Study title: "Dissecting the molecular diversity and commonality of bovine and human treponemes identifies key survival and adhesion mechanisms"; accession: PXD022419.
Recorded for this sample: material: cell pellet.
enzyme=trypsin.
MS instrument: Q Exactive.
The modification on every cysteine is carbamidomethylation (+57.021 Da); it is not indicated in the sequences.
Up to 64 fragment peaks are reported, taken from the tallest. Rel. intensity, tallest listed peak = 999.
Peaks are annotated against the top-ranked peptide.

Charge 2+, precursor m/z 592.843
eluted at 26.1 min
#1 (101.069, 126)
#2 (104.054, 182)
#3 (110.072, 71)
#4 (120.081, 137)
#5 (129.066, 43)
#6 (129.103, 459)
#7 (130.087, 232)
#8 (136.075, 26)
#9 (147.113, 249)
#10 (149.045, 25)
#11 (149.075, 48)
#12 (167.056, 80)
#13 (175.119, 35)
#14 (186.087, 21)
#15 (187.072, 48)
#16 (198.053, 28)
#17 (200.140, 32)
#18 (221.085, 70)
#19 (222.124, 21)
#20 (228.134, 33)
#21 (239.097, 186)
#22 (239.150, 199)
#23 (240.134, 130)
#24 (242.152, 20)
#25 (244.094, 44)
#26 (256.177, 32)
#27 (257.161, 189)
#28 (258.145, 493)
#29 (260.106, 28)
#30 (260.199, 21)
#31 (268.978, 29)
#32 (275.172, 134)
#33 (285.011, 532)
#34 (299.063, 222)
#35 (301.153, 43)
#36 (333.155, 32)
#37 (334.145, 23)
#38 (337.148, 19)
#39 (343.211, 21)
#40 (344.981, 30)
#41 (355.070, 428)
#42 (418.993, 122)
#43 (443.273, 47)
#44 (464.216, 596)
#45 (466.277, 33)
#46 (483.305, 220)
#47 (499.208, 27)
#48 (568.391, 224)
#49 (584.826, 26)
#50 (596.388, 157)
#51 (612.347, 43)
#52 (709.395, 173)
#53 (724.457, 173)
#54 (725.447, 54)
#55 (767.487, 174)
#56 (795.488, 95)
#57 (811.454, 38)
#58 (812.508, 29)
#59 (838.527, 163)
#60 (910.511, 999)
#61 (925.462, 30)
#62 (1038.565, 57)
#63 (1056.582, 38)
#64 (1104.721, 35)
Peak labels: y1+ +K at 147.113, y2+ +Q at 275.172, b2+ +VR at 256.177, b4+ +LN at 483.305, b5+ +I at 596.388, b7+ +QA at 795.488, b8+ +D at 910.511, b9+ +Q at 1038.565, y1-H2O+ at 129.103, y1-NH3+ at 130.087, y2-H2O+ at 257.161, y2-NH3+ at 258.145, b2-NH3+ at 239.150, b4-NH3+ at 466.277, a5+ at 568.391, a7+ at 767.487
Sequences that fit:
1) VRLNIQADQK (99%)
Modifications: none
Calculated mass: 1183.6673 Da
Bond coverage: 6 of 9
Protein: Pyruvate, phosphate dikinase (ppdK, A0A0B7GVS2)
Order not fixed by the main ion series: V1-R2, L3-N4, Q6-A7